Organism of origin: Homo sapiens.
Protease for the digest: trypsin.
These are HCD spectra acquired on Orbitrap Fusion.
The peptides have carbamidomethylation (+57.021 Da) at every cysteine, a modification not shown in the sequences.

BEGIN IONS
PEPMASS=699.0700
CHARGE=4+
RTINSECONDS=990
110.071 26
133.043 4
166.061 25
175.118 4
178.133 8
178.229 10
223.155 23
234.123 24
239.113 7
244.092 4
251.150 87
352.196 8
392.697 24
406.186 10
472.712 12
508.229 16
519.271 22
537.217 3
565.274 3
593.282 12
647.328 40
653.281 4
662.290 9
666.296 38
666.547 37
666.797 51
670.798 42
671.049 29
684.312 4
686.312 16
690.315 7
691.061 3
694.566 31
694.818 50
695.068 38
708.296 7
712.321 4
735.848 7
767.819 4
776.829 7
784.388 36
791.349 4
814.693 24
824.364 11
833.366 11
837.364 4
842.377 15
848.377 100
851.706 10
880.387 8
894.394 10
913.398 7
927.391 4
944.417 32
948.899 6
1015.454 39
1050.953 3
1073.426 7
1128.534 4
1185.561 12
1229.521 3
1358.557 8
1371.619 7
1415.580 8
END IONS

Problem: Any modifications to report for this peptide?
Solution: Modifications to report: none.

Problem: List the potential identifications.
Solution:
  LHTANRPEDECVGEGLACHQLCAR - confident, 99%

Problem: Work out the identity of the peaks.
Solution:
110.071: Imm-H
133.043: Imm-C(cam)
175.118: y1
223.155: a2
239.113: int HT
244.092: int GEG
251.150: b2
352.196: b3
392.697: y6++
406.186: y3
472.712: y7++
508.229: y8++
519.271: y4
593.282: y10++
647.328: y5
653.281: b11-H2O++
662.290: b11++
670.798: y23++++
671.049: y23++++ iso1
686.312: y12++
694.566: parent-H2O++++
694.818: parent-NH3++++
695.068: parent-NH3++++ iso1
735.848: y13++
784.388: y6
814.693: y21+++
824.364: b15-H2O++
833.366: b15++
848.377: y22+++
880.387: y15++
927.391: y7-NH3
944.417: y7
1015.454: y8
1050.953: y18++
1128.534: y9
1185.561: y10
1371.619: y12